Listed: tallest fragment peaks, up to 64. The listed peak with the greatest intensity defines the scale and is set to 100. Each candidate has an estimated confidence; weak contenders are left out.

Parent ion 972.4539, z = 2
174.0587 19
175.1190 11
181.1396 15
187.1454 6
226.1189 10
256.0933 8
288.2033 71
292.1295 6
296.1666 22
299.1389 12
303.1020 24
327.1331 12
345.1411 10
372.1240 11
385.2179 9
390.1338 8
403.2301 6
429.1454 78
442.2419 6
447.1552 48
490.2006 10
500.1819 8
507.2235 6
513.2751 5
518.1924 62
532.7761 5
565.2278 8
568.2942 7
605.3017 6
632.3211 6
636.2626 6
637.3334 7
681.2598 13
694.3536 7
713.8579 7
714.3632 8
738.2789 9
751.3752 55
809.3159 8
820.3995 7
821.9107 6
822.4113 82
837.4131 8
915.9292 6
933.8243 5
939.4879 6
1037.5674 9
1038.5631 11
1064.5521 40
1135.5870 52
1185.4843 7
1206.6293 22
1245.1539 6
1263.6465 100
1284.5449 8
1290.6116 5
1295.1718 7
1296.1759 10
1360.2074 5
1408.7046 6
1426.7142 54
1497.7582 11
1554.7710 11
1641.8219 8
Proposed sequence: (ac)-MESGAYGAAK(gg)AGGSFDLR (confidence 99%)
Modified residues: acetylation on the N-terminus and a diglycine remnant of ubiquitin on K10 | Formula: C82H126N24O29S | Precursor error: +4.6 ppm | Share of listed intensity explained: 80% | Backbone bonds with an ion: 16 of 17 | Source protein: Synaptogyrin-2 (SYNGR2, O43760) | Observed mass: 1942.893 Da
Peaks accounted for: y1 (175.12) | y2 (288.20) | y3 (403.23) | y5 (637.33) | y6 (694.35) | y7 (751.38) | y8 (822.41) | y9 (1064.55) | y9++ (532.78) | y10 (1135.59) | y10++ (568.29) | y11 (1206.63) | y12 (1263.65) | y12++ (632.32) | y13 (1426.71) | y13++ (713.86) | y14 (1497.76) | y15 (1554.77) | b1 (174.06) | b2 (303.10) | b3 (390.13) | b4 (447.16) | b5 (518.19) | b6 (681.26) | b7 (738.28) | b8 (809.32) | y3-H2O (385.22) | y13-H2O (1408.70) | b3-H2O (372.12) | b4-H2O (429.15) | b5-H2O (500.18) | a5 (490.20) | int. GAY (292.13) | int. ESGA (345.14) | int. GAAK(gg) (442.24) | y13++ M+1 (714.36)

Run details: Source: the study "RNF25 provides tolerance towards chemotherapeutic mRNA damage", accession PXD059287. Sampled organism(s): Homo sapiens. Recorded for this sample: strain: HAP1; material: cells; dose: 5 µM; time: 4 hours; extract: diGly (ubiquitin remnant) peptide enrichment. The proteins underwent trypsin digestion. Instrument = Q Exactive Plus; fragmentation = HCD.